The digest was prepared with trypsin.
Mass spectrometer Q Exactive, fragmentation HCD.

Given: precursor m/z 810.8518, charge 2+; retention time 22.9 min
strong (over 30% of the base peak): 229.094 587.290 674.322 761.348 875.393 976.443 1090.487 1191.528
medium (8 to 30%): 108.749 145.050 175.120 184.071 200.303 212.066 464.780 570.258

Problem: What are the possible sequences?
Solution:
* NNSNTNTNSSPNSNR | 99%

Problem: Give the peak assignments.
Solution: 175.120 y1, 212.066 b2-NH3, 229.094 b2, 570.258 y5-NH3, 587.290 y5, 674.322 y6, 761.348 y7, 875.393 y8, 976.443 y9, 1090.487 y10, 1191.528 y11

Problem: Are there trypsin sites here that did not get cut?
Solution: No, none.

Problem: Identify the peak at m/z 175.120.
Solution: m/z 175.120 = y1; the last residue (R), charge 1+.

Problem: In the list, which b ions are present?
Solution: b2.

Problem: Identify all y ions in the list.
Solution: y1, y5, y6, y7, y8, y9, y10 and y11.